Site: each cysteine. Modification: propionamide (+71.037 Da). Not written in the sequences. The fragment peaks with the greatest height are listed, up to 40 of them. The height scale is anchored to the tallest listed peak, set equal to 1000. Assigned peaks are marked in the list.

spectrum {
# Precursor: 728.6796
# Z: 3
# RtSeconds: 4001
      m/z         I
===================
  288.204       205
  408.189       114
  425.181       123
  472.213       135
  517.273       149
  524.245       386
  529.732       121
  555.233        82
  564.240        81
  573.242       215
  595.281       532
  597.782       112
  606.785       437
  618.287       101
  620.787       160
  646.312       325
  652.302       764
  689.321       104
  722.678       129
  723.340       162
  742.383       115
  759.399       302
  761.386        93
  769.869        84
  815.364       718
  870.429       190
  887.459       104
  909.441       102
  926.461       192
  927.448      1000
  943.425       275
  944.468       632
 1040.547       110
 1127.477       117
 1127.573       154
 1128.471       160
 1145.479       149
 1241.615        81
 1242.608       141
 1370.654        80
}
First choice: no peptide assigned
Measured neutral mass: 2183.017 Da

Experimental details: The sample comes from Homo sapiens. Conditions of this sample: material: cerebral cortex; clinical group: chronic traumatic encephalopathy; extract: sarkosyl-insoluble fraction. The proteins underwent trypsin digestion. Which instrument? timsTOF Pro.